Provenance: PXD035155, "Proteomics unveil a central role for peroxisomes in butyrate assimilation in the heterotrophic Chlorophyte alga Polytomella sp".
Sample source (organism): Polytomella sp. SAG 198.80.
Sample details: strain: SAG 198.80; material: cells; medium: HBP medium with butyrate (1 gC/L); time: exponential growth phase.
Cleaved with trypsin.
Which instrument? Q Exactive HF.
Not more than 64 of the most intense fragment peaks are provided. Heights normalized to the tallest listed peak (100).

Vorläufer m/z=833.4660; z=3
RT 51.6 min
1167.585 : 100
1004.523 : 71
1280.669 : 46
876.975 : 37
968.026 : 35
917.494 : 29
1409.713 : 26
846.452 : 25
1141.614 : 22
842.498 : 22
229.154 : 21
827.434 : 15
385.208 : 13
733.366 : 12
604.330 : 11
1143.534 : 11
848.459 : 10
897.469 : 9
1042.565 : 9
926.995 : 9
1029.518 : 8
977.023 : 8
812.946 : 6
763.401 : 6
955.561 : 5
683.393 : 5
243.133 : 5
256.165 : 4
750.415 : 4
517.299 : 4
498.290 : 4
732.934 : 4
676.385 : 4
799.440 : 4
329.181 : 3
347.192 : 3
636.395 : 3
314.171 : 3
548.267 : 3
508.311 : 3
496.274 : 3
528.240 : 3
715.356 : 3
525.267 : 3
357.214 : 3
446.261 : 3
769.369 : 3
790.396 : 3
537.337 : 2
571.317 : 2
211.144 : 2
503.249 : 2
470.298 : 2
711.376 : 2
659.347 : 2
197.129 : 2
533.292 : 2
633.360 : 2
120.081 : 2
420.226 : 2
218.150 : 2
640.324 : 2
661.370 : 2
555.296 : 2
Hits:
1) VPPTLKPEHAAPLLC(cam)AGVTVFAPL 90%
Modifications: carbamidomethylation on C15 | Chemical formula: C117H188N28O30S | Matched intensity: 29% | Source protein: Enoyl reductase (ER) domain-containing protein (PPAR00522_LOCUS15430, A0A7S0VAU5) | Observed mass: 2497.376 Da | Cleavage: one end was not made by the enzyme
Peak labels:
120.081 → imm F
197.129 → b2
211.144 → y2-H2O
229.154 → y2
329.181 → int. AGVT
357.214 → int. GVTV
508.311 → b5
537.337 → int. PPTLK
555.296 → int. PLLC(cam)A
571.317 → b11 2+
676.385 → b13 2+
732.934 → b14 2+
812.946 → b15 2+
848.459 → b16 2+
876.975 → b17 2+
917.494 → b18-H2O 2+
968.026 → b19-H2O 2+
977.023 → b19 2+
1141.614 → b11